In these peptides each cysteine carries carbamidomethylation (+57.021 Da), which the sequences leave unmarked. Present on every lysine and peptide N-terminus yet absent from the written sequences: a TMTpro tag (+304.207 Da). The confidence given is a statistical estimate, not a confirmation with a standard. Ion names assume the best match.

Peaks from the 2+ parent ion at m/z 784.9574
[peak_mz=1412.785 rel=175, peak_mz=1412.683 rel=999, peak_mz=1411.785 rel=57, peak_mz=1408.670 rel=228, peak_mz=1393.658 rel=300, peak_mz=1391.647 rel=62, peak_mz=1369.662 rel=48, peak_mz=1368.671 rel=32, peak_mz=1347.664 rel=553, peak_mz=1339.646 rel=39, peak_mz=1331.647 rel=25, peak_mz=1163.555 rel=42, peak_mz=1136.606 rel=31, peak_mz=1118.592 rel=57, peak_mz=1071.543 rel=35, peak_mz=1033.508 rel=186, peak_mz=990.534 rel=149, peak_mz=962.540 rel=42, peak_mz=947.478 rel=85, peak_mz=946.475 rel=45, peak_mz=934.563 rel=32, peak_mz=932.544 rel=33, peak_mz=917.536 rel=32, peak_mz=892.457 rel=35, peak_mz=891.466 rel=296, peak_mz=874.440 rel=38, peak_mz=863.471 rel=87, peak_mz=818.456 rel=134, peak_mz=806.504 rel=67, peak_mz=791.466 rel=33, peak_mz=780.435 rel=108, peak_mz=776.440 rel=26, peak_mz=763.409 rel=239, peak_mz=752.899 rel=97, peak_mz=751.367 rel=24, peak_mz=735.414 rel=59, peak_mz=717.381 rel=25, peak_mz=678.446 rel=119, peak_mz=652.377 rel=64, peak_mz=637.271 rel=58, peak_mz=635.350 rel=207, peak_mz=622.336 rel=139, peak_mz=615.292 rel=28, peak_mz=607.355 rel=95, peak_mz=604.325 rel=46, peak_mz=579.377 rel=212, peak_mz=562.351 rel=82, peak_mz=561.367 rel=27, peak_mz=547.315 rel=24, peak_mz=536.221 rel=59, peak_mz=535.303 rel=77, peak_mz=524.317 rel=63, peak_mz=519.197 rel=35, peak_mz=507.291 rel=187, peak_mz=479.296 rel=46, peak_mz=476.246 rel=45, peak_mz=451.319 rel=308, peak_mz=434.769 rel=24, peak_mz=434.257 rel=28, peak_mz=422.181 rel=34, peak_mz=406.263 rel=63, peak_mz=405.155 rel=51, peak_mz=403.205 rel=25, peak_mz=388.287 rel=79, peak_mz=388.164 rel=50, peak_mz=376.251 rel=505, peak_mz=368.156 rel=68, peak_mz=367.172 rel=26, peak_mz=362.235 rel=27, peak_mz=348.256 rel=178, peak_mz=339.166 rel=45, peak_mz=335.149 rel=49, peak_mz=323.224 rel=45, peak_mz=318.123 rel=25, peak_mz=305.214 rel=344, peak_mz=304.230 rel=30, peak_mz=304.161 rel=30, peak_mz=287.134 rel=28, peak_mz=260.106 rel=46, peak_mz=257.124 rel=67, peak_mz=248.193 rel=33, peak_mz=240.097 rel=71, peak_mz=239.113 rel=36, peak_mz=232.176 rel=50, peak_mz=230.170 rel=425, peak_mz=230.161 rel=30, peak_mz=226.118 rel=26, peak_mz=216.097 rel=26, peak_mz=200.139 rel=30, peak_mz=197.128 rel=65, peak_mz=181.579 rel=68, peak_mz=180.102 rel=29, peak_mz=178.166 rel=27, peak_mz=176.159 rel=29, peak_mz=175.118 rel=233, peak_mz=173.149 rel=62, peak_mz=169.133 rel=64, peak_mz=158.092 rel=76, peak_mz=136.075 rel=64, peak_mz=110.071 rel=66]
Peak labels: 451.319 = y1 +K, 579.377 = y2 +Q, 678.446 = y3 +V, 806.504 = y4 +Q, 934.563 = y5 +Q, 376.251 = b1 +A, 507.291 = b2 +M, 635.350 = b3 +Q, 763.409 = b4 +Q, 891.466 = b5 +Q, 990.534 = b6 +V, 1118.592 = b7 +Q, 561.367 = y2-H2O, 562.351 = y2-NH3, 917.536 = y5-NH3, 874.440 = b5-NH3, 348.256 = a1, 479.296 = a2, 607.355 = a3, 735.414 = a4, 863.471 = a5, 962.540 = a6, 776.440 = prec-NH3 2+, 388.164 = int MQQ, 305.214 = whole tag
Possible peptides:
* AMQQQVQK	99%
Mods: only the fixed ones; Error: +0.1 ppm; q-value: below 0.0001; Protein: Hsp70-binding protein 1 (Hspbp1, Q99P31); Taxon: Mus musculus

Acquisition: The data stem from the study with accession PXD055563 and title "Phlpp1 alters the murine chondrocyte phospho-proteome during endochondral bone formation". Sampled organism(s): Mus musculus. Experimental condition: material: chondrocytes; extract: total protein (unenriched); fraction: 09. The proteins had been digested by trypsin. The mass spectrometer used for acquisition was Orbitrap Fusion Lumos.